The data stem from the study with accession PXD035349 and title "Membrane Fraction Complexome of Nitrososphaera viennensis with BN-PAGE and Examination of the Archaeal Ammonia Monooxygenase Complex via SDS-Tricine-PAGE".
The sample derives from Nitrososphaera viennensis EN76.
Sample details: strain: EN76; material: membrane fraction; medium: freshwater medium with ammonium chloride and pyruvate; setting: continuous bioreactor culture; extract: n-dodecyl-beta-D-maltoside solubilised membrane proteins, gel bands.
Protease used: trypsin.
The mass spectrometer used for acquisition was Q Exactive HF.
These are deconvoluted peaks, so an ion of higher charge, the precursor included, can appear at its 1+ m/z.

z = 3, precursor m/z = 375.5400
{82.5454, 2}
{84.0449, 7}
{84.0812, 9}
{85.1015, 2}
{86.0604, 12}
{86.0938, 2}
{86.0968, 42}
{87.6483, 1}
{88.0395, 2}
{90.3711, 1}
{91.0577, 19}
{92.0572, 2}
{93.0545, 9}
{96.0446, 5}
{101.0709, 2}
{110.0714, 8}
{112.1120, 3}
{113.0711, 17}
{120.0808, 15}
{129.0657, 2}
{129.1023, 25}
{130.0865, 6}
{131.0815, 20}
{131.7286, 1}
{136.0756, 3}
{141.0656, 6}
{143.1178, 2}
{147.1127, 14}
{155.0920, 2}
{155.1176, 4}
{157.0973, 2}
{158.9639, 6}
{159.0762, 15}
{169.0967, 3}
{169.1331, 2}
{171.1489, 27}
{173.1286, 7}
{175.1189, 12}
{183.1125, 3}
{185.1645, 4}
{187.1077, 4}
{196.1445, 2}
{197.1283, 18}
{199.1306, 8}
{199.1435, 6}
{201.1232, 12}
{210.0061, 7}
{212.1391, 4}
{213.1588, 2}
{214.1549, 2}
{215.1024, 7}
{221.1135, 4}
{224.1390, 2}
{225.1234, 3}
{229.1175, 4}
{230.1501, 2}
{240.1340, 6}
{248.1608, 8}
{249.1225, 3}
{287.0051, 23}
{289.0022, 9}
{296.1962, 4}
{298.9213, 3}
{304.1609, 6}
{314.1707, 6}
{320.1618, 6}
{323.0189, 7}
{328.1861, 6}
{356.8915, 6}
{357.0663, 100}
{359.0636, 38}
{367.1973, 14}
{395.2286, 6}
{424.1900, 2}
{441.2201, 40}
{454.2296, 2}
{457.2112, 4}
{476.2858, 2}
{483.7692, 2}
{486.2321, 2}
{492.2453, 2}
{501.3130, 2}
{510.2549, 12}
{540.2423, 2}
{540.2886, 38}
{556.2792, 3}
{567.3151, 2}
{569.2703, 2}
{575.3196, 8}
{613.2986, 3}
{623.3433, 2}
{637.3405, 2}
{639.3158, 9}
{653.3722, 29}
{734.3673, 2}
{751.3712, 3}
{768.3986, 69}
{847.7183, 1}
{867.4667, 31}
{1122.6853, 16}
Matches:
* GTVVDIVHER (very high, 99%)
PTMs: none
Molecular formula: C48H81N15O16
Calculated monoisotopic mass: 1123.5986 Da
Error: -0.4 ppm
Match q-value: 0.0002
Species: Nitrososphaera viennensis
Residues the ladder does not order: G1-T2
Labelled peaks: 84.0449: imm. E-H2O; 86.0968: imm. L/I; 88.0395: imm. D; 110.0714: imm. H; 131.0815: a2; 141.0656: b2-H2O; 159.0762: b2; 175.1189: y1; 221.1135: y3^2; 230.1501: a3; 240.1340: b3-H2O; 304.1609: y2; 314.1707: internal VVD; 328.1861: internal VDI; 424.1900: y3-NH3; 441.2201: y3; 454.2296: b5-H2O; 483.7692: y8^2; 540.2886: y4; 567.3151: b6-H2O; 653.3722: y5; 751.3712: y6-NH3; 768.3986: y6; 867.4667: y7